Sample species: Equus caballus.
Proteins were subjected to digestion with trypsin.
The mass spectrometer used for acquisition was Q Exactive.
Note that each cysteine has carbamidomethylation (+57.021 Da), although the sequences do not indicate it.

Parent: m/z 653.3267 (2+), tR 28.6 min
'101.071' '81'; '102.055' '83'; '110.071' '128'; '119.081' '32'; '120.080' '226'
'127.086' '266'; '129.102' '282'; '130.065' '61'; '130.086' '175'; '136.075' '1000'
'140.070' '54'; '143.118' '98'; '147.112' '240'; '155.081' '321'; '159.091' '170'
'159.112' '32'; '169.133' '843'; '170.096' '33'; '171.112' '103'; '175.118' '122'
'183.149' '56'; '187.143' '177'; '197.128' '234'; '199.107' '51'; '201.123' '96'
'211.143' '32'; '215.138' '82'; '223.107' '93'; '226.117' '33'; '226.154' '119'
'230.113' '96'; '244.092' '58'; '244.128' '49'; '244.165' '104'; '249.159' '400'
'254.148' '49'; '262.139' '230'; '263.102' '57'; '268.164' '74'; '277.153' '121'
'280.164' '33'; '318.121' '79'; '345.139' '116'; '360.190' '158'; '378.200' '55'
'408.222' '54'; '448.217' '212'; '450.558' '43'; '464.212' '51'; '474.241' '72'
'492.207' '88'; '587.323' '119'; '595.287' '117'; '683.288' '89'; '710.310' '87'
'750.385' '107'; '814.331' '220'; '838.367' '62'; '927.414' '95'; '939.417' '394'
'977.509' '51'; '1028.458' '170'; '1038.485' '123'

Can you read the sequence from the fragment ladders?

Charge 2+ and m/z 653.3267 put the neutral mass of the precursor at 1304.639 Da.

The y-ion series, read from the C-terminus, with a start of 19.018 (water plus a proton):
y1 147.112: +128.094 = K
y2 262.139: +115.027 = D
y3 448.217: +186.078 = W
y4 595.287: +147.070 = F
y5 710.310: +115.023 = D
y6 838.367: +128.057 = Q
y7 939.417: +101.050 = T
y8 1038.485: +99.068 = V
From the final y ion to the whole peptide (MH+): 267.16 = an unassigned stretch

The b ladder begins at 1.007 (a proton) and is read from the N-terminus:
b2 171.112: +170.105 = possibly A + V, or G + L/I (order not shown)
b3 268.164: +97.052 = P

Sequence with mass gaps: [170.105]PVTQDFWDK.

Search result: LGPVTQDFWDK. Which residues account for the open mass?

LG accounts for the 170.105 gap (calc. 170.106).
The whole peptide comes to 1304.640 Da, against 1304.639 measured.

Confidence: confident, 99%
Peak identities: 101.071 -> imm Q; 120.080 -> imm F; 129.102 -> y1-H2O; 130.086 -> y1-NH3; 143.118 -> a2; 147.112 -> y1; 159.091 -> imm W; 171.112 -> b2; 244.128 -> y2-H2O; 254.148 -> internal-GPV; 262.139 -> y2; 268.164 -> b3; 345.139 -> internal-TQD; 448.217 -> y3; 492.207 -> internal-TQDF; 595.287 -> y4; 710.310 -> y5; 838.367 -> y6; 939.417 -> y7; 1038.485 -> y8